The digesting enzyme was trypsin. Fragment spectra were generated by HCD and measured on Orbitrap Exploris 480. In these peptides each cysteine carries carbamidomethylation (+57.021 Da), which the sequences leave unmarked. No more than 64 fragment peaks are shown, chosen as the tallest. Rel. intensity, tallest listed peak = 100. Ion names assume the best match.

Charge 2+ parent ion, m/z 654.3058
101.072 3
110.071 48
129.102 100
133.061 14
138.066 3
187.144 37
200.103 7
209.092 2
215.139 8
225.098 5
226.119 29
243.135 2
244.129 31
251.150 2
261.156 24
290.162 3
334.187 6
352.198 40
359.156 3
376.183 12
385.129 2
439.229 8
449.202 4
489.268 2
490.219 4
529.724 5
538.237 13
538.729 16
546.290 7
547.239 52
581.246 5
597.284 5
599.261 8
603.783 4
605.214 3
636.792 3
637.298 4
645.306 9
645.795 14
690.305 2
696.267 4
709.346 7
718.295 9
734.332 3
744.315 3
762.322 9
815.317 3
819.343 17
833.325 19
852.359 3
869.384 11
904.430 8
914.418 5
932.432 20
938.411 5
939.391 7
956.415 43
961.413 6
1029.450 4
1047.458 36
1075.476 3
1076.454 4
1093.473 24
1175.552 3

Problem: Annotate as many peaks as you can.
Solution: 133.06 y1 +N; 261.16 y2 +K; 376.18 y3 +D; 489.27 y4 +L; 546.29 y5 +G; 709.35 y6 +Y; 869.38 y7 +C; 956.42 y8 +S; 1093.47 y9 +H; 547.24 y9++; 603.78 y10++ +L; 215.14 b2 +TL; 352.20 b3 +H; 439.23 b4 +S; 599.26 b5 +C; 762.32 b6 +Y; 819.34 b7 +G; 932.43 b8 +L; 1047.46 b9 +D; 1175.55 b10 +K; 244.13 y2-NH3; 359.16 y3-NH3; 852.36 y7-NH3; 938.41 y8-H2O; 939.39 y8-NH3; 1076.45 y9-NH3; 538.24 y9-H2O++; 538.73 y9-NH3++; 334.19 b3-H2O; 581.25 b5-H2O; 744.32 b6-H2O; 914.42 b8-H2O; 1029.45 b9-H2O; 187.14 a2; 734.33 a6; 904.43 a8; 645.31 parent-H2O++; 645.80 parent-NH3++; 225.10 internal HS; 251.15 internal LH; 385.13 internal HSC; 449.20 internal YGLD; 110.07 imm(H)

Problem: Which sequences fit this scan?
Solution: TLHSCYGLDKN
Estimated probability: 99%
Close rivals: none

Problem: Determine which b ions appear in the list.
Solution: b2, b3, b4, b5, b6, b7, b8, b9 and b10.

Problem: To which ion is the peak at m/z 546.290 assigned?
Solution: m/z 546.290 corresponds to y5, i.e. the last 5 residues (GLDKN), charge 1+.

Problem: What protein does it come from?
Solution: Aspartokinase (aspC, Q1MBB0, Rhizobium johnstonii), residues 414 to 424; the same sequence is also encoded elsewhere (other genes: 6).